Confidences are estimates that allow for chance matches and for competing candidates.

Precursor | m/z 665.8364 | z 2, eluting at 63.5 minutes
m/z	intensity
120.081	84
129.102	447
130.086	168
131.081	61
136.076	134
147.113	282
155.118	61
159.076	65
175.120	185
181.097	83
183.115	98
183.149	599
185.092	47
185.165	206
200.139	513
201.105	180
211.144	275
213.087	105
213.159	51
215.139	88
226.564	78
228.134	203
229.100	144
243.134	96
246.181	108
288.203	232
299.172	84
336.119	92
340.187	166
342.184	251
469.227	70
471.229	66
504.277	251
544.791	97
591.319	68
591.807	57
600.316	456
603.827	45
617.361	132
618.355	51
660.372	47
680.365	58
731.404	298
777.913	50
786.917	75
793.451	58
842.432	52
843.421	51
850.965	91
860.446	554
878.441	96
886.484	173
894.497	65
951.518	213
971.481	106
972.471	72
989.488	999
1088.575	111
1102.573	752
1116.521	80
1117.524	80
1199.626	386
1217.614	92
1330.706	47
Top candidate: MPLEENISELR
Confidence: 99%
Mods: none
Formula: C56H95N15O20S
Explained intensity: 65%
Bond coverage: 9 of 10
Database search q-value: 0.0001
Protein match: DNA-directed RNA polymerase subunit beta (rpoB, H9UF09)
Position in protein: 292-302
Taxon: Fervidobacterium pennivorans
Neutral mass: 1329.658 Da
Residues the ladder does not order: S8-E9
Fragment assignments: 175.120 = y(1) | 288.203 = y(2) | 504.277 = y(4) | 617.361 = y(5) | 731.404 = y(6) | 860.446 = y(7) | 989.488 = y(8) | 1102.573 = y(9) | 1199.626 = y(10) | 600.316 = y(10)²⁺ | 229.100 = b(2) | 342.184 = b(3) | 471.229 = b(4) | 842.432 = y(7)-H2O | 843.421 = y(7)-NH3 | 971.481 = y(8)-H2O | 972.471 = y(8)-NH3 | 591.807 = y(10)-NH3²⁺ | 201.105 = a(2) | 183.149 = int(PL-CO) | 200.139 = int(NI-CO) | 211.144 = int(PL) | 215.139 = int(LE-CO) | 228.134 = int(NI) | 243.134 = int(LE) | 340.187 = int(PLE) | 469.227 = int(PLEE)

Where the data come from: The sample material stems from Fervidobacterium pennivorans DSM 9078. The sample: strain: DSM 9078; genome: CP003260. The protease used was trypsin. Acquisition was done on Orbitrap Exploris 480.